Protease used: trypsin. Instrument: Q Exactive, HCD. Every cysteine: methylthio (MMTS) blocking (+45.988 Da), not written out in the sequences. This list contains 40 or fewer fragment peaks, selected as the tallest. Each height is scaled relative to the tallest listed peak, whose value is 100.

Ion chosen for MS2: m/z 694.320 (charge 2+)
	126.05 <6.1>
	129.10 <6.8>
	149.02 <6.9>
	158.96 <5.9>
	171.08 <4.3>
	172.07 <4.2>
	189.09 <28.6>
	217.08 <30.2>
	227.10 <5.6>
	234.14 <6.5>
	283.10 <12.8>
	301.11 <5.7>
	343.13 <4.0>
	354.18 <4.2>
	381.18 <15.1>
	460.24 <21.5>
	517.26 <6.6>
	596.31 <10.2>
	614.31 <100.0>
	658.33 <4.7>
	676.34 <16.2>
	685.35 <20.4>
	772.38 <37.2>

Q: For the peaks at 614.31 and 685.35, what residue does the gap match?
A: With a residue mass of 71.04, alanine (A) matches the gap of 71.04.

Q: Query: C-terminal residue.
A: K = lysine.

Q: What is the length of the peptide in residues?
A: It contains 14 residues.

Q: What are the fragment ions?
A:
  234.14 y2 +SK
  460.24 y4 +PE
  517.26 y5 +G
  614.31 y6 +P
  685.35 y7 +A
  772.38 y8 +S
  217.08 b2 +SE
  129.10 y1-H2O
  596.31 y6-H2O
  189.09 a2
  172.07 int GN
  227.10 int PE
  283.10 int EGN-H2O
  301.11 int EGN
  381.18 int PGPE

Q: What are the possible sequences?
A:
  SEEGNVSAPGPESK | 99%

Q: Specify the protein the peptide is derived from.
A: Histone-lysine N-methyltransferase 2A (KMT2A, Q03164), residues 1271 to 1284.

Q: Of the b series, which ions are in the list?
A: b2.

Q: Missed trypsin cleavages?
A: None were missed.

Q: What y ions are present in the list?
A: y2, y4, y5, y6, y7 and y8.